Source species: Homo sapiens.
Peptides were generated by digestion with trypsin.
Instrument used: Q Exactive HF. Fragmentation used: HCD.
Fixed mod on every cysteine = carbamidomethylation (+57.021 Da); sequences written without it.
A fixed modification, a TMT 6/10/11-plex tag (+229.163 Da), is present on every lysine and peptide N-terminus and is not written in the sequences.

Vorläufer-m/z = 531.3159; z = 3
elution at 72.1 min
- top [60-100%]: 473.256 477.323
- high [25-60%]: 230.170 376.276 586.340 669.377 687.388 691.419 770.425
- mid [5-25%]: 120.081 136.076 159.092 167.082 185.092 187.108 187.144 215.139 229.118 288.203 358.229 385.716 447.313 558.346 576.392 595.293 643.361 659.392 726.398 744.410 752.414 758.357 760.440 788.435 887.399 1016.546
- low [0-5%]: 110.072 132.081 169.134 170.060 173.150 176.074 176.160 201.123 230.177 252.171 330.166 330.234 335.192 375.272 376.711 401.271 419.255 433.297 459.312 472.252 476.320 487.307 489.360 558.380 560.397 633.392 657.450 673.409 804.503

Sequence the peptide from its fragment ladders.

The precursor at m/z 531.3159, charge 3+, has a neutral mass of 1590.926 Da.

The y ladder begins at 19.018 (water plus a proton) and is read from the C-terminus:
y1 376.276: +357.258 = K(+229.16)
y2 477.323: +101.047 = T
y3 576.392: +99.069 = V
y4 691.419: +115.027 = D
y5 804.503: +113.084 = L/I
From: last y ion; to: whole peptide (MH+); difference: 787.43 = an unresolved gap

Take a proton (1.007) as the start and read the b series from the N-terminus:
b1 358.229: +357.222 = Q with the terminal +229.16
b2 473.256: +115.027 = D
b3 586.340: +113.084 = L/I
b4 687.388: +101.048 = T
b5 788.435: +101.047 = T
b7 1016.546: +228.111 = a mass that would fit D + L/I, or E + V, or M + P
Remaining mass between the last b ion and MH+ - H2O: 557.38 = an unresolved gap

Match = QDLTTLDVTK, mass (calc.) = 1590.923 Da. These steps cannot tell L from I.

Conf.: near certain
Fragment matches: internal LT-CO 187.144, internal VT 201.123, internal LT 215.139, internal DL 229.118, cleaved tag 230.170, internal DLT 330.166, a1 330.234, b1 358.229, y1 376.276, y2-H2O 459.312, b2 473.256, y2 477.323, a3 558.346, y3-H2O 558.380, y3 576.392, b3 586.340, a4 659.392, b4-H2O 669.377, y4-H2O 673.409, b4 687.388, y4 691.419, a5 760.440, b5-H2O 770.425, b5 788.435, y5 804.503, b7 1016.546